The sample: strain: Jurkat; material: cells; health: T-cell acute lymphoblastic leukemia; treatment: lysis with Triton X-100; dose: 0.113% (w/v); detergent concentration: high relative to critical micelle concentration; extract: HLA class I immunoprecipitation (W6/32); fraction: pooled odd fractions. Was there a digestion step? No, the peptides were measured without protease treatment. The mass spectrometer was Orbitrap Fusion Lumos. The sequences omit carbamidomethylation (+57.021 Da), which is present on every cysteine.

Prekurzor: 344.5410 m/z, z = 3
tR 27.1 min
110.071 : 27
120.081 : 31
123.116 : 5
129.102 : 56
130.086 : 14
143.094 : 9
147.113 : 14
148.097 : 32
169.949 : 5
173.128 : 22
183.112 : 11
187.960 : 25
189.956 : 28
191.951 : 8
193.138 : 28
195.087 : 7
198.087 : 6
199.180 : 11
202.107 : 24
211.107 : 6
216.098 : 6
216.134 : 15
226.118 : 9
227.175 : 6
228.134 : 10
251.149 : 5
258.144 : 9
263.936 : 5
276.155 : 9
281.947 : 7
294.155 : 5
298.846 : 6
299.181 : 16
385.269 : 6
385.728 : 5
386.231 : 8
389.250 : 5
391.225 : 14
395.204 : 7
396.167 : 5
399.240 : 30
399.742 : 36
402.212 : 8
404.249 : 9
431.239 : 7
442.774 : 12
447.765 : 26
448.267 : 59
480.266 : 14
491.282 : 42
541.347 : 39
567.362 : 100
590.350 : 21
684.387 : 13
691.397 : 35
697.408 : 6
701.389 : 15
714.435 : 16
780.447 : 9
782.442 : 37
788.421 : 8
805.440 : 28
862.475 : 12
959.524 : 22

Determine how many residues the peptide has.
It has 9 residues.

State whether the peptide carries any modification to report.
No reportable modification.

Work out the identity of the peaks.
y1 (147.113); y2 (276.155); y3 (404.249); y4 (491.282); y5 (590.350); y6 (691.397); y7 (805.440); b2 (227.175); y1-18 (129.102); y1-17 (130.086); y2-18 (258.144); y7-17 (788.421); a2 (199.180)

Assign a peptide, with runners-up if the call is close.
ILNTVSKEK [99%]

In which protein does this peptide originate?
Beta/gamma crystallin domain-containing protein 1 (CRYBG1, Q9Y4K1), residues 2111 to 2119.

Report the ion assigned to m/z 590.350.
The ion observed at m/z 590.350 is y5. It represents the last 5 residues (VSKEK), charge 1+.

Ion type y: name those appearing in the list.
y1, y2, y3, y4, y5, y6 and y7.

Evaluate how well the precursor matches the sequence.
Theoretical m/z 344.5414; mass error -1.1 ppm.